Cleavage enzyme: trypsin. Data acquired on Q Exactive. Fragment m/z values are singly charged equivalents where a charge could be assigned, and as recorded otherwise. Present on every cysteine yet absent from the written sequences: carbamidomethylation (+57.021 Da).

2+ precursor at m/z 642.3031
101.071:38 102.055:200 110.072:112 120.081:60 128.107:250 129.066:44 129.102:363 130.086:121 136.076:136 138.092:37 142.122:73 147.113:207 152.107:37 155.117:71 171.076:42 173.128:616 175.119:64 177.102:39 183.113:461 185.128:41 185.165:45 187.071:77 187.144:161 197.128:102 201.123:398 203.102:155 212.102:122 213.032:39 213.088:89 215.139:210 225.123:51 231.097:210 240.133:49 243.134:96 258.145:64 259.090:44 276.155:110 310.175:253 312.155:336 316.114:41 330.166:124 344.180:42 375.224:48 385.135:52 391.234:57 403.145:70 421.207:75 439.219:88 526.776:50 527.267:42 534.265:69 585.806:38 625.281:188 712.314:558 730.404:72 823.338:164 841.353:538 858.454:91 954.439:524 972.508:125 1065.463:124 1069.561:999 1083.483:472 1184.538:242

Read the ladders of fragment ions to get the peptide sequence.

Precursor m/z = 642.3031, charge = 2+, neutral mass = 1282.592 Da.

y series from the C-terminal end, starting value H2O + H+ (19.018):
y1 147.113: +128.095 = K
y2 310.175: +163.062 = Y
y3 439.219: +129.044 = E
y ion 625.281: +186.062 = a gap consistent with W, or A + D, or E + G
y ion 712.314: +87.033 = S
y ion 841.353: +129.039 = E
y ion 954.439: +113.086 = L/I
y ion 1083.483: +129.044 = E
y ion 1184.538: +101.055 = T
Between the last y ion and the whole peptide (MH+): 99.06 = V

b series, read from the N-terminus, starting from a proton (1.007):
b2 201.123: +200.116 = a gap consistent with L/I + S, or T + V
b3 330.166: +129.043 = E

Reading, N- to C-terminus: VTELES[gap 186.062]EYK (unresolved stretches are given as masses). Read L as L or I.

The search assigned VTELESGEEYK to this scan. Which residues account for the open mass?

Gap 186.062 -> GE (186.064)
Total: 1282.593 Da calculated, 1282.592 Da from the precursor.

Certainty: 0.99
Labelled peaks: y1 = 147.113, y2 = 310.175, y3 = 439.219, y5 = 625.281, y6 = 712.314, y7 = 841.353, y8 = 954.439, y9 = 1083.483, y10 = 1184.538, b2 = 201.123, b3 = 330.166, y1-H2O = 129.102, y1-NH3 = 130.086, y3-H2O = 421.207, y7-H2O = 823.338, y9-H2O = 1065.463, b2-H2O = 183.113, b3-H2O = 312.155, a2 = 173.128, internal GE = 187.071, internal TE-CO = 203.102, internal TE-H2O = 213.088, internal EL-CO = 215.139, internal EL-H2O = 225.123, internal TE = 231.097, internal EL = 243.134, internal EE = 259.090, internal GEE = 316.114, internal TEL = 344.180, internal ESGE = 403.145, E immonium = 102.055, Y immonium = 136.076